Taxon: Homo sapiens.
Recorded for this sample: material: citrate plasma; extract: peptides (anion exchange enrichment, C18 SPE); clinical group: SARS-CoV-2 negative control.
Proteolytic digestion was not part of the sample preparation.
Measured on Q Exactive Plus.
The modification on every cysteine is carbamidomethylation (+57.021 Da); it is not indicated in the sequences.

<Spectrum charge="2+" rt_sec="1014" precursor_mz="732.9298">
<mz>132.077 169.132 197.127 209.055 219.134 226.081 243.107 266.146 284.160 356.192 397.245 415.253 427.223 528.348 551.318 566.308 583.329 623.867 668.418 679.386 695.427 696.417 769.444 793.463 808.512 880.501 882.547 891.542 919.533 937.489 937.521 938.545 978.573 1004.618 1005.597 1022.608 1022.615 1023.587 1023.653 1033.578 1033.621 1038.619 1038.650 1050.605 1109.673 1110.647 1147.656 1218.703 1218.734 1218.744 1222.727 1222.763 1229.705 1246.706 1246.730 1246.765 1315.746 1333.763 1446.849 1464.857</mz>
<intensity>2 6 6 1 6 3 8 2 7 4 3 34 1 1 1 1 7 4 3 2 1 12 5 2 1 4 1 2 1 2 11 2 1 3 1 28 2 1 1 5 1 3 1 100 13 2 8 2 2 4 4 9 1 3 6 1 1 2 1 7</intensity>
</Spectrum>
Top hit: NQIARLPSGLPVSL (near certain)
PTMs: none
Mass error: -0.7 ppm
Matched intensity: 88%
Cleavages seen: 12 of 13
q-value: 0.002
From protein: Lumican (LUM, P51884)
Organism: Homo sapiens
Precursor neutral mass: 1463.845 Da
Marked peaks: 219.134: y2 | 415.253: y4 | 528.348: y5 | 769.444: y8 | 882.547: y9 | 1038.619: y10 | 1109.673: y11 | 1222.763: y12 | 243.107: b2 | 356.192: b3 | 427.223: b4 | 583.329: b5 | 696.417: b6 | 793.463: b7 | 397.245: b7++ | 880.501: b8 | 937.521: b9 | 1050.605: b10 | 1147.656: b11 | 1246.730: b12 | 623.867: b12++ | 1333.763: b13 | 226.081: b2-NH3 | 566.308: b5-NH3 | 679.386: b6-NH3 | 1033.578: b10-NH3 | 1229.705: b12-NH3 | 1315.746: b13-H2O | 668.418: a6 | 1022.608: a10 | 1218.734: a12 | 1464.857: precursor | 169.132: internal-PV-CO | 197.127: internal-PV | 284.160: internal-PVS | 551.318: internal-PSGLPV